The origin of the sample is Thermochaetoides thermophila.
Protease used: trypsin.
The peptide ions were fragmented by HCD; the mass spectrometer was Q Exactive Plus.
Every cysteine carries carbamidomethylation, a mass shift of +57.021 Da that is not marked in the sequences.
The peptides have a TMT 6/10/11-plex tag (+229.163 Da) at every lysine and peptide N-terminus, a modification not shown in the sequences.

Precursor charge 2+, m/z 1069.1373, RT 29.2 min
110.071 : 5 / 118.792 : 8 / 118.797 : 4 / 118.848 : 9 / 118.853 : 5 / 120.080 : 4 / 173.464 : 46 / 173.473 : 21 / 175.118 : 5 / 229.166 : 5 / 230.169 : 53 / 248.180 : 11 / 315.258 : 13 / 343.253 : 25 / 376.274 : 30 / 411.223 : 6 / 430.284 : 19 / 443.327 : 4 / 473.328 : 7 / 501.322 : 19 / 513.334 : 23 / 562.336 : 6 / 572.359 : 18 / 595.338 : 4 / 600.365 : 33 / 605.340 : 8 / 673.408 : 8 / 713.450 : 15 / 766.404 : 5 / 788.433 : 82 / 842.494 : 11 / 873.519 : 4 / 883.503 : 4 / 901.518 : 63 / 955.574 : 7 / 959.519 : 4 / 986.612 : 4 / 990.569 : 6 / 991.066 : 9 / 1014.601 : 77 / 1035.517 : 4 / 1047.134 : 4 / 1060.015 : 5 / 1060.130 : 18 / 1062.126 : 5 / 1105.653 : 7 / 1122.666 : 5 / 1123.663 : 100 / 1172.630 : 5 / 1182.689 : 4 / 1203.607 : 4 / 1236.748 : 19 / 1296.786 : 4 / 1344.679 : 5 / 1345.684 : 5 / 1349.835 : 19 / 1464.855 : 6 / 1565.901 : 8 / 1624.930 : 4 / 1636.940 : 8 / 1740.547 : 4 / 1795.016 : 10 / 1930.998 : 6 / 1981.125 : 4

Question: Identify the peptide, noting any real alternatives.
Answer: ISAATDIIPALEISHK (confidence 0.99)

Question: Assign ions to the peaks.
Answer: 110.071 (imm(H)), 230.169 (cleaved tag), 315.258 (a1+), 343.253 (b1+), 376.274 (y1+), 411.223 (PALE internal), 430.284 (b2+), 473.328 (a3+), 501.322 (b3+), 513.334 (y2+), 562.336 (y8++), 572.359 (b4+), 600.365 (y3+), 673.408 (b5+), 713.450 (y4+), 788.433 (b6+), 842.494 (y5+), 873.519 (a7+), 883.503 (b7-H2O+), 901.518 (b7+), 955.574 (y6+), 986.612 (a8+), 1014.601 (b8+), 1060.130 (p-H2O++), 1105.653 (y8-H2O+), 1123.663 (y8+), 1182.689 (b10+), 1236.748 (y9+), 1349.835 (y10+), 1464.855 (y11+), 1565.901 (y12+), 1624.930 (b14+), 1636.940 (y13+), 1795.016 (y15+)

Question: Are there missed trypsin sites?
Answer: No missed cleavages.

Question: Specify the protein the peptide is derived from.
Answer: Mitochondrial heat shock protein 60-like protein (CTHT_0006080, G0RYB3, Chaetomium thermophilum), residues 253 to 268.

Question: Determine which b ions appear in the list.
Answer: b1, b2, b3, b4, b5, b6, b7, b8, b10 and b14.